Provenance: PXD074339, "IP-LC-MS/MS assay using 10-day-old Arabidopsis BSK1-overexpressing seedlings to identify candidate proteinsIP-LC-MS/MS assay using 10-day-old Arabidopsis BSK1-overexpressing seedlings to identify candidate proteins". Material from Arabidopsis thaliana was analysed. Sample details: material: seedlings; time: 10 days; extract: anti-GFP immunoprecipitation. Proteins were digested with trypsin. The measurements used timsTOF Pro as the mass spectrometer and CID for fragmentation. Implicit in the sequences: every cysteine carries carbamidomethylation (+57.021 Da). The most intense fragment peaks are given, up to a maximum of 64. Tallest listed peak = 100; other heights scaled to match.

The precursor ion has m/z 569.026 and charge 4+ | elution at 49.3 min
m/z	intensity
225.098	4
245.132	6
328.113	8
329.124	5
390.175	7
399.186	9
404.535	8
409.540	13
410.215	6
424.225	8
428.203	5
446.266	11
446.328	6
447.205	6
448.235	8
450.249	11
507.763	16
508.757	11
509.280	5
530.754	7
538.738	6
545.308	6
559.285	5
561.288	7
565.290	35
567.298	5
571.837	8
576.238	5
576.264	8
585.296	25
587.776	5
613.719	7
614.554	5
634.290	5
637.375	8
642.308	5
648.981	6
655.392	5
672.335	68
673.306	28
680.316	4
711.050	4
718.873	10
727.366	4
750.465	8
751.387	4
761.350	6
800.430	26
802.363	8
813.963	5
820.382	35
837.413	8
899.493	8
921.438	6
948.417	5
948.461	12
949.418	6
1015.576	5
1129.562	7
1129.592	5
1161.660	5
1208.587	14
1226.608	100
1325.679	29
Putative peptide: WPYEPFQVPDDVKSHWSR
Confidence in the match: firm
Mods: none
Explained intensity: 57%
Bonds covered: 12 of 17
Measured neutral mass: 2272.075 Da
Termini: one end was not made by the enzyme
Residues the ladder does not order: W1-Y3, E4-P5, W16-R18
Fragment matches:
245.132,internal-PF
409.540,y10 3+
447.205,b3
448.235,y3
450.249,y7 2+
507.763,y8 2+
585.296,y4
634.290,internal-PYEPF
672.335,y5
673.306,b5
727.366,y12 2+
800.430,y6
802.363,b6-H2O
820.382,b6
899.493,y7
948.417,b7
1129.562,y9
1208.587,y10-H2O
1226.608,y10
1325.679,y11